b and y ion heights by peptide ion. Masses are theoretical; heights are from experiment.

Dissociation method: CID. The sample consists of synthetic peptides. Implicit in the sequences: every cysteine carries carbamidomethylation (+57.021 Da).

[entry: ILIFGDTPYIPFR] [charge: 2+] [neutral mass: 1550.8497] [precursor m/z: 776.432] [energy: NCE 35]
#m/z (Th)	RelativeIntensity	assignment
227.18	40	b2
322.19	10	y2
340.26	80	b3
419.24	999	y3
487.33	50	b4
532.32	70	y4
533.27	10	y9²⁺
544.35	30	b5
606.81	100	y10²⁺
659.38	80	b6
663.35	360	y11²⁺
695.39	20	y5
719.89	20	y12²⁺
760.42	240	b7
792.44	609	y6
893.49	190	y7
1008.51	140	y8
1020.54	90	b9
1065.54	400	y9
1133.62	879	b10
1212.60	390	y10
1325.69	100	y11
1377.75	20	b12

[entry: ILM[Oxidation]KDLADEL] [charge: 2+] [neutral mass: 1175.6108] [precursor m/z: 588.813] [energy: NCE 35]
#m/z (Th)	RelativeIntensity	assignment
227.18	140	b2
261.14	60	y2
374.21	70	b3
376.17	70	y3
401.23	20	b7²⁺
402.21	10	y7²⁺
447.21	100	y4
458.74	170	b8²⁺
502.31	70	b4
523.27	999	b9²⁺
532.27	280	y9²⁺
560.29	250	y5
617.33	50	b5
675.32	20	y6
730.42	180	b6
801.45	270	b7
803.41	190	y7
916.48	230	b8
950.45	360	y8
1045.52	100	b9
1063.53	40	y9

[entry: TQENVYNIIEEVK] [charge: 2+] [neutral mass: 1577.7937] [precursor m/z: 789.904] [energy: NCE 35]
#m/z (Th)	RelativeIntensity	assignment
230.11	64	b2
246.18	32	y2
359.16	113	b3
365.72	32	y6²⁺
375.22	129	y3
422.74	81	y7²⁺
473.20	113	b4
504.27	338	y4
553.81	32	y9²⁺
572.27	322	b5
610.83	48	y10²⁺
617.35	322	y5
675.35	97	y11²⁺
730.43	177	y6
735.33	210	b6
739.38	145	y12²⁺
844.48	354	y7
849.37	64	b7
962.46	193	b8
1007.54	999	y8
1075.54	226	b9
1106.61	193	y9
1204.58	129	b10
1220.65	274	y10
1333.63	129	b11
1349.69	564	y11
1432.70	193	b12

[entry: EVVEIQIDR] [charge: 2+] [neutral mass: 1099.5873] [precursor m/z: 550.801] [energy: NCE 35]
#m/z (Th)	RelativeIntensity	assignment
175.12	40	y1
229.12	300	b2
290.15	290	y2
328.19	40	b3
387.21	40	y6²⁺
403.23	410	y3
436.75	380	y7²⁺
457.23	80	b4
531.29	999	y4
570.31	70	b5
644.37	639	y5
698.37	40	b6
773.42	490	y6
811.46	40	b7
872.48	340	y7
926.48	20	b8

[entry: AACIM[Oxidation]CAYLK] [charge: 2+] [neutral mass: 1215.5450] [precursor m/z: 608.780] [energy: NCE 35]
#m/z (Th)	RelativeIntensity	assignment
260.20	60	y2
303.11	150	b3
416.20	50	b4
423.26	120	y3
494.30	40	y4
537.74	999	y8²⁺
563.23	70	b5
573.26	90	y9²⁺
654.33	140	y5
723.26	20	b6
794.30	90	b7
801.36	350	y6
914.45	290	y7
957.36	130	b8
1070.45	200	b9
1074.48	80	y8

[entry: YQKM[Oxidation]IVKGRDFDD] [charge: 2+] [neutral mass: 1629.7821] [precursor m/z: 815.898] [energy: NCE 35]
#m/z (Th)	RelativeIntensity	assignment
292.13	62	b2
567.26	62	b4
618.33	187	b10²⁺
667.27	42	y5
670.34	208	y11²⁺
680.34	42	b5
691.87	104	b11²⁺
724.29	250	y6
734.37	42	y12²⁺
749.38	999	b12²⁺
779.41	125	b6
852.38	104	y7
907.51	62	b7
951.45	104	y8
1064.54	104	y9
1211.57	83	y10
1339.67	21	y11

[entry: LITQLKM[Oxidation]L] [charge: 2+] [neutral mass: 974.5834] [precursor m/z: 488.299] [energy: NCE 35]
#m/z (Th)	RelativeIntensity	assignment
227.18	330	b2
279.14	140	y2
324.69	20	y5²⁺
328.22	70	b3
375.21	280	y6²⁺
407.23	210	y3
422.75	370	b7²⁺
431.76	80	y7²⁺
456.28	420	b4
520.32	130	y4
569.37	180	b5
648.37	100	y5
697.46	200	b6
749.42	999	y6
844.50	130	b7
862.51	40	y7

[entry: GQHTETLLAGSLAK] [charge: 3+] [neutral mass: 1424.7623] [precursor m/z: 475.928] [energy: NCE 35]
#m/z (Th)	RelativeIntensity	assignment
147.11	20	y1
218.15	60	y2
273.67	60	y6²⁺
330.21	430	y7²⁺
384.19	350	b7²⁺
386.75	50	y8²⁺
418.27	110	y4
424.19	10	b4
437.27	10	y9²⁺
440.73	999	b8²⁺
504.76	60	b10²⁺
546.32	889	y6
548.28	50	b11²⁺
553.24	50	b5
604.82	30	b12²⁺
640.34	70	b13²⁺
654.28	40	b6
659.41	320	y7
767.37	240	b7
880.45	40	b8

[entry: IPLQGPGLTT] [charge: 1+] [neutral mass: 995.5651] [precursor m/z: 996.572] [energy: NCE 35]
#m/z (Th)	RelativeIntensity	assignment
324.23	20	b3
391.22	30	y4
452.29	130	b4
488.27	210	y5
509.31	220	b5
545.29	390	y6
606.36	60	b6
663.38	280	b7
673.35	210	y7
776.47	629	b8
786.44	200	y8
877.51	999	b9
883.49	490	y9

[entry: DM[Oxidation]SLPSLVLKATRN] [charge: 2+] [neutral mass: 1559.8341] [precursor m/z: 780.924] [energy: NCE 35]
#m/z (Th)	RelativeIntensity	assignment
263.07	67	b2
350.10	83	b3
390.21	33	y3
461.25	150	y4
463.19	33	b4
549.84	166	y10²⁺
550.80	150	b10²⁺
589.34	133	y5
606.38	100	y11²⁺
649.89	67	y12²⁺
702.43	200	y6
714.90	150	b13²⁺
723.41	583	y13²⁺
760.35	33	b7
801.49	133	y7
859.42	33	b8
914.58	50	y8
972.51	33	b9
1001.61	50	y9
1098.66	999	y10
1100.60	200	b10
1171.64	17	b11
1211.75	17	y11
1298.78	50	y12

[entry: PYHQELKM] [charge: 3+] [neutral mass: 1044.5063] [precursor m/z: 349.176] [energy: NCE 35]
#m/z (Th)	RelativeIntensity	assignment
150.06	426	y1
199.59	164	b3²⁺
260.64	65	y4²⁺
261.12	98	b2
263.62	131	b4²⁺
278.15	180	y2
324.67	295	y5²⁺
328.15	540	b5²⁺
384.69	65	b6²⁺
391.24	197	y3
393.20	98	y6²⁺
398.18	442	b3
448.73	229	b7²⁺
474.73	999	y7²⁺
520.28	82	y4
526.24	33	b4
648.34	49	y5
655.28	98	b5
768.37	82	b6